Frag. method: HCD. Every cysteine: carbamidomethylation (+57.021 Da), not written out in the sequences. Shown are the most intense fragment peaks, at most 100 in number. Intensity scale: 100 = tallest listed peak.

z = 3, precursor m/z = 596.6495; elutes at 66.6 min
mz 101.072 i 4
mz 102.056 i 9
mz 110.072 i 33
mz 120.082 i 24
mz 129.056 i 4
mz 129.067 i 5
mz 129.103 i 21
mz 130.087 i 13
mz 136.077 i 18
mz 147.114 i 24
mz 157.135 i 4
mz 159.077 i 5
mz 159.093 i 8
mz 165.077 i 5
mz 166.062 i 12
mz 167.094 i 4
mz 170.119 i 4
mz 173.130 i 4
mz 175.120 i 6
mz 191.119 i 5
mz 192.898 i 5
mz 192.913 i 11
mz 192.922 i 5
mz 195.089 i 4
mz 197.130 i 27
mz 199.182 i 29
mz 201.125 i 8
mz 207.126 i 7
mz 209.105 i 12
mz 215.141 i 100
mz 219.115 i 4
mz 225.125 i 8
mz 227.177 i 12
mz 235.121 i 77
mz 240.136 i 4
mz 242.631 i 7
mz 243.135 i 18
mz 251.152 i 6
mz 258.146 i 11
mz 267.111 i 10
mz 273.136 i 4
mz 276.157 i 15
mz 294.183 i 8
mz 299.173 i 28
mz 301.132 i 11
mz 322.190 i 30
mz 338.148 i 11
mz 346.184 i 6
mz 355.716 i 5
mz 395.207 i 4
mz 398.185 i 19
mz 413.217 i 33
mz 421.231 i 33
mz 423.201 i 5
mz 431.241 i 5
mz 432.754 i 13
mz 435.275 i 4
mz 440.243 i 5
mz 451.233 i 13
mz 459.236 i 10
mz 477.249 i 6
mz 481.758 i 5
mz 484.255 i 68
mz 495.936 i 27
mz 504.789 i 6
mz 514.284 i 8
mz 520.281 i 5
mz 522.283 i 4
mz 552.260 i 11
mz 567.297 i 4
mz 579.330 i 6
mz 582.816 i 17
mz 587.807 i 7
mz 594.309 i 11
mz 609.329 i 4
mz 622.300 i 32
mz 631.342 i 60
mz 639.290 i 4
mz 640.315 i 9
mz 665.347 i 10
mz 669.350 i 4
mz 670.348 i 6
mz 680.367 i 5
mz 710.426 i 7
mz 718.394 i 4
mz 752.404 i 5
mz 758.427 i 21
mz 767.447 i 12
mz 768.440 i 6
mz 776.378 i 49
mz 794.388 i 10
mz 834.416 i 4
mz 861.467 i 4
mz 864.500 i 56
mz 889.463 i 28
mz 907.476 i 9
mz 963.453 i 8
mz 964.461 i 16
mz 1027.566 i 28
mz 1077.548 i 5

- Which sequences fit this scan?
  HFELPHYPGLLAHQ[Deamidated]K - 99%

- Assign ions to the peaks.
  102.056: Imm-E; 110.072: Imm-H; 120.082: Imm-F; 129.103: y1-H2O; 130.087: y1-NH3; 136.077: Imm-Y; 147.114: y1; 242.631: y4²⁺; 258.146: y2-H2O; 276.157: y2; 299.173: y5²⁺; 322.190: LAH internal; 338.148: AHQ[Deamidated] internal; 355.716: y6²⁺; 395.207: y3-H2O; 398.185: PHY internal; 413.217: y3; 432.754: y8²⁺; 435.275: LLAH internal; 451.233: LAHQ[Deamidated] internal; 477.249: ELPH internal; 484.255: y4; 514.284: y9²⁺; 552.260: PHYPG internal; 582.816: y10²⁺; 631.342: y11²⁺; 665.347: PHYPGL internal; 710.426: y6; 752.404: y13²⁺; 767.447: y7; 864.500: y8; 1027.566: y9

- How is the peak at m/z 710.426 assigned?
  Peak m/z 710.426 -> y6: the last 6 residues (LLAHQK), charge 1+.

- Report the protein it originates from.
  Mucin-7 (MUC7, Q8TAX7), residues 42 to 56.

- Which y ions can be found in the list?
  y1, y2, y3, y4, y5, y6, y7, y8, y9, y10, y11 and y13.

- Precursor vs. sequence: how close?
  m/z calculated: 596.6458. Resulting error: +6.2 ppm.